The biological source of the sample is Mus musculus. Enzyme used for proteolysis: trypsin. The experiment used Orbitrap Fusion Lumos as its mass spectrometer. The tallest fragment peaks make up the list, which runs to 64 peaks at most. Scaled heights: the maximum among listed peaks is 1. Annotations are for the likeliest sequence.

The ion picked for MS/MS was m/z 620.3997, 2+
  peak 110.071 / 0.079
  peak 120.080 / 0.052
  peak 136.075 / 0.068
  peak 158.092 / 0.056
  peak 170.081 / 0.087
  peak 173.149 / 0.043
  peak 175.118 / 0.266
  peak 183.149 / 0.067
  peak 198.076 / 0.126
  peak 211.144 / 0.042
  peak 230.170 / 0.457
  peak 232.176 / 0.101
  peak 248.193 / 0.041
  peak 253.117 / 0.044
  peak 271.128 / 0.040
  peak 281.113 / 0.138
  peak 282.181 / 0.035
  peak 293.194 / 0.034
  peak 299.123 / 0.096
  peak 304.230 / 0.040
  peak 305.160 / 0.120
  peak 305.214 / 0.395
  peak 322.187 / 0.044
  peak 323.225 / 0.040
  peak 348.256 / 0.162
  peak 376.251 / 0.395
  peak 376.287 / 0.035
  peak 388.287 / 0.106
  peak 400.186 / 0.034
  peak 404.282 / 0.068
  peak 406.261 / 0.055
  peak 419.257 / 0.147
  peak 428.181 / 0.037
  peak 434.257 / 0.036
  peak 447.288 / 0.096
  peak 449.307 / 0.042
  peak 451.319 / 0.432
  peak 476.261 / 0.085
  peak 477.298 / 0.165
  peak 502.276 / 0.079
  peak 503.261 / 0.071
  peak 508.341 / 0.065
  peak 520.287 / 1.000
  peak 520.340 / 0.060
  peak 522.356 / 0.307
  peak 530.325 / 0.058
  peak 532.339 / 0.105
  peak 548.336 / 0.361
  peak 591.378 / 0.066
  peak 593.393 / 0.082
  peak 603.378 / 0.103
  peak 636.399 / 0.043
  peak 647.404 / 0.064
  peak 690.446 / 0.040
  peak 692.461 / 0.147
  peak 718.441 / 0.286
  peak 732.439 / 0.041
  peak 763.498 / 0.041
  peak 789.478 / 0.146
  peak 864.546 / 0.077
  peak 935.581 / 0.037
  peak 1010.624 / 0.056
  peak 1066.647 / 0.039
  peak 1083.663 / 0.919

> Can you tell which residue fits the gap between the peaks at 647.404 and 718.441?
The residue matching the gap of 71.037 is alanine (A), residue mass 71.037.

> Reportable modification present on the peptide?
Yes. Mods: a TMTpro tag on the N-terminus and a TMTpro tag on K7.

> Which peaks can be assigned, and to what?
451.319 y1, 522.356 y2, 593.393 y3, 692.461 y4, 864.546 y6, 376.251 b1, 447.288 b2, 548.336 b3, 647.404 b4, 718.441 b5, 789.478 b6, 530.325 b3-H2O, 348.256 a1, 520.340 a3, 690.446 a5, 305.214 cleaved tag

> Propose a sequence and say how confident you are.
* [TMTpro]-AATVAAK[TMTpro] (99%)

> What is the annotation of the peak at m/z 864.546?
m/z 864.546, ion y6, the last 6 residues (ATVAAK), charge 1+.